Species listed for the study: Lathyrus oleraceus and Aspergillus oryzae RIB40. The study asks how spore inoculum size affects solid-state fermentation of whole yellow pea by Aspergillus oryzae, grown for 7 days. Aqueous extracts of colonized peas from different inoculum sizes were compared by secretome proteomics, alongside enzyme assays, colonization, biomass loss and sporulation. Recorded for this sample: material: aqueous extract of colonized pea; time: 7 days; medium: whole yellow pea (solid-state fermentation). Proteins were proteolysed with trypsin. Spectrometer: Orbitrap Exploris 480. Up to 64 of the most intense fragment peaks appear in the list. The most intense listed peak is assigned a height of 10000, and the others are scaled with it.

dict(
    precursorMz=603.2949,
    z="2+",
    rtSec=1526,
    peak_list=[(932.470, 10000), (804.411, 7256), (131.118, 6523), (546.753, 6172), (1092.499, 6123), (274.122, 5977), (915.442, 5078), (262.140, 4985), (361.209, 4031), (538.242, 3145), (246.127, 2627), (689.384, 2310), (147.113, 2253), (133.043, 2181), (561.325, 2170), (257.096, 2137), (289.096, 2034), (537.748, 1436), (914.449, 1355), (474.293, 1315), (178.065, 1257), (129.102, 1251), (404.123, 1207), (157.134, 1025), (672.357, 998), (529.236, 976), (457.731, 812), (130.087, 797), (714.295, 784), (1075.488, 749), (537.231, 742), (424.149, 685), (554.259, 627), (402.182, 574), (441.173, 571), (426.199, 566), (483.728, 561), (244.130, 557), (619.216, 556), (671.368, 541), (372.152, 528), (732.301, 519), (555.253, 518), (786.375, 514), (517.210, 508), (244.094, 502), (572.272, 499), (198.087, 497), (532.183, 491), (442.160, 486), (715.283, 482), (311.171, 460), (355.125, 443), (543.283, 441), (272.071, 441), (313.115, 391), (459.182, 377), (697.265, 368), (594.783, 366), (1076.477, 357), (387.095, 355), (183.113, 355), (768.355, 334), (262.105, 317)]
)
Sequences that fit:
1) IC[Carbamidomethyl]QDQSIVDK | high
Monoisotopic mass: 1204.5758 Da; Error: -0.4 ppm; Intensity explained: 76%; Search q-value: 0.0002; Measured neutral mass: 1204.575 Da
Fragment annotation: 147.113: y(1); 262.140: y(2); 361.209: y(3); 474.293: y(4); 561.325: y(5); 689.384: y(6); 804.411: y(7); 932.470: y(8); 1092.499: y(9); 546.753: y(9)++; 274.122: b(2); 402.182: b(3); 517.210: b(4); 732.301: b(6); 129.102: y(1)-H2O; 130.087: y(1)-NH3; 244.130: y(2)-H2O; 671.368: y(6)-H2O; 672.357: y(6)-NH3; 915.442: y(8)-NH3; 457.731: y(8)-H2O++; 537.748: y(9)-H2O++; 538.242: y(9)-NH3++; 714.295: b(6)-H2O; 246.127: a(2); 594.783: precursor-NH3++; 244.094: int. QD; 289.096: int. C[Carbamidomethyl]Q; 372.152: int. QDQ; 404.123: int. C[Carbamidomethyl]QD; 459.182: int. QDQS; 532.183: int. C[Carbamidomethyl]QDQ; 133.043: imm C(cam)